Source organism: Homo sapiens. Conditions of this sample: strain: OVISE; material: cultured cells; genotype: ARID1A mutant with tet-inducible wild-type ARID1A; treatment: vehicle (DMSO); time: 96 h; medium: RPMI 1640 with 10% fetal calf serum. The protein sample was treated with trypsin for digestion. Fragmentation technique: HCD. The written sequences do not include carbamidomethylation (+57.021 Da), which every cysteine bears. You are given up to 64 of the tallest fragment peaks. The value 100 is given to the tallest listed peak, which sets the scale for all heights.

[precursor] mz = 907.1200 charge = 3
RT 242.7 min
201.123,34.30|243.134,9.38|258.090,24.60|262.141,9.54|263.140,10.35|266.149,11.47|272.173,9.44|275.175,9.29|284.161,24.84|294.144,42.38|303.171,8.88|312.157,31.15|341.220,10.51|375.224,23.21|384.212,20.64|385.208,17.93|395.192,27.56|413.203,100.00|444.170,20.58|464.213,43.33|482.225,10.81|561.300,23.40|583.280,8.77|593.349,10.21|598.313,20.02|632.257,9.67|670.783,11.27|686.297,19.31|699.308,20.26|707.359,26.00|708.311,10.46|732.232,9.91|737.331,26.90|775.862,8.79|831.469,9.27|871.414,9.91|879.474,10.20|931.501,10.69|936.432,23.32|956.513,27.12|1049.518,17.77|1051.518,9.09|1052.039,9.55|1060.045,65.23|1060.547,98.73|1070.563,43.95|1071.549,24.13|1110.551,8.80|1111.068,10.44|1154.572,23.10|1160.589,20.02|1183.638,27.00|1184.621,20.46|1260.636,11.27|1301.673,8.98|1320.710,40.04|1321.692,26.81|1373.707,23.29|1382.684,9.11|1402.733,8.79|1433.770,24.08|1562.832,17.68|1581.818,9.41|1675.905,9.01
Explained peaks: b4 = 413.203, y17^2+i = 1060.547, y17^2 = 1060.045, y9 = 1070.563, b3-H2O = 294.144, y11 = 1320.710, int(TV) = 201.123, b3 = 312.157, b4-H2O = 395.192, y8 = 956.513, y10 = 1183.638, a3 = 284.161, int(PC) = 258.090, y12 = 1433.770, y4 = 561.300, y3 = 375.224, int(PCW) = 444.170, int(PCWIE) = 686.297, a4 = 385.208, y13 = 1562.832, b5-H2O = 482.225, y15^2 = 931.501, y2 = 262.141, int(IE) = 243.134, y17-NH3^2 = 1051.518, y14 = 1675.905, y18^2 = 1110.551, b6-H2O = 583.280
Best candidate: (-17.03)-QTVTSTPCWIELHLNGPLQWLDK, 99%
Formula: C124H187N31O36S | Backbone bonds with an ion: 15 of 22 | Residues the ladder does not order: Q1-V3, P7-C8, G16-Q19, D22-K23